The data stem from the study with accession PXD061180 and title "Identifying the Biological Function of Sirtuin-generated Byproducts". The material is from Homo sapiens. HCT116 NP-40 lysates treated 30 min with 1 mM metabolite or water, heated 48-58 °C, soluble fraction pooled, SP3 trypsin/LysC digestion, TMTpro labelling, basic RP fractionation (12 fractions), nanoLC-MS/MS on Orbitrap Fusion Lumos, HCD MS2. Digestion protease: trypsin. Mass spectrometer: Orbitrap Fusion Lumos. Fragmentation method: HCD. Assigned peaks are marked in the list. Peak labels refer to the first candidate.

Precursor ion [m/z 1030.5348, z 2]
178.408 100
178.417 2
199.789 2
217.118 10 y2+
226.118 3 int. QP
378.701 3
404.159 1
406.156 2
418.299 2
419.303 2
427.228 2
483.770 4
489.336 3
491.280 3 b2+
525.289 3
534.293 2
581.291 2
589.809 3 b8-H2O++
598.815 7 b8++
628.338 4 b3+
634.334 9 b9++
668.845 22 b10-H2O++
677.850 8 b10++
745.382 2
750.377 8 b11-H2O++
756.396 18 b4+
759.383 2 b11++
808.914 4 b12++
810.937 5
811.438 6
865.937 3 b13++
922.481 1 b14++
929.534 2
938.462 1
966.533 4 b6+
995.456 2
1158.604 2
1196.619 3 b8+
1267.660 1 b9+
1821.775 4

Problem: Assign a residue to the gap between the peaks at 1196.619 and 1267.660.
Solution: It works out to 71.041, which fits alanine (A) (residue mass 71.037).

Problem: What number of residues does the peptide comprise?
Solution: It has 16 residues.

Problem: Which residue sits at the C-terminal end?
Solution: Threonine [T].

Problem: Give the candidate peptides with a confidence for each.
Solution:
#1 (+304.21)-ADHQPLTEASYVNLPT	99%